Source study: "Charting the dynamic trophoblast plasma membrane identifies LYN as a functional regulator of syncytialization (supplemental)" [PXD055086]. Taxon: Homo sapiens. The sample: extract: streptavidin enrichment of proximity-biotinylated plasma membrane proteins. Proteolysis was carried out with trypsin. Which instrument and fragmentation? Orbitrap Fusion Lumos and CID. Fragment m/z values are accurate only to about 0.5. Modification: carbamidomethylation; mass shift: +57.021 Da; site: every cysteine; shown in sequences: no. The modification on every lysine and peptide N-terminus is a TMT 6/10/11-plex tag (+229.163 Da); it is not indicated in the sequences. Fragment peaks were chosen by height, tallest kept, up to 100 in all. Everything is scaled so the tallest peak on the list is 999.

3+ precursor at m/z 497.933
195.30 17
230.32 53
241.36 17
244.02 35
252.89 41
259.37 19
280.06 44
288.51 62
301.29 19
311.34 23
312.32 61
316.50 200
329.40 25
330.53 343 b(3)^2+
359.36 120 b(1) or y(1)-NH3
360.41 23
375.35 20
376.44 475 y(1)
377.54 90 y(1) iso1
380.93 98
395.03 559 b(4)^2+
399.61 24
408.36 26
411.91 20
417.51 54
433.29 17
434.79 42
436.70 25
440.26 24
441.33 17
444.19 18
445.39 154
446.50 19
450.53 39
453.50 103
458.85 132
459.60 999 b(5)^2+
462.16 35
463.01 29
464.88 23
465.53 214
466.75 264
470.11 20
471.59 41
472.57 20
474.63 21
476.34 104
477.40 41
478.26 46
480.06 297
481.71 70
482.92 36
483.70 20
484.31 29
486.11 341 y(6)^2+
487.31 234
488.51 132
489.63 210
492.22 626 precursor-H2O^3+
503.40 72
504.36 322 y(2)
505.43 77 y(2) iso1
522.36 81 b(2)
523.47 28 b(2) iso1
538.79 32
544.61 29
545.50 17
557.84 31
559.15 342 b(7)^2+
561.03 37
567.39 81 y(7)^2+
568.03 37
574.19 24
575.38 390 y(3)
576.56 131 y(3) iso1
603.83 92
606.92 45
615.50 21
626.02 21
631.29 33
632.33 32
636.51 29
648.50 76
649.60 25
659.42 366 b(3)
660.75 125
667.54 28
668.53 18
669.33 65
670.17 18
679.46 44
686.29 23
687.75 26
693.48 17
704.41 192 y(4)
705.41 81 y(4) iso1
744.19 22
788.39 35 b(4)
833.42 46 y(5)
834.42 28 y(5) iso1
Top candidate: EYHEEAQK
Estimated confidence: 0.99
Other contenders: nothing close
Theoretical neutral mass: 1490.7771 Da | Explained intensity: 57% | Bonds covered: 7 of 7 | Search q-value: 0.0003 | Source protein: Semaphorin-4C (SEMA4C, Q9C0C4) | Position in protein: 347-354 | Species: Homo sapiens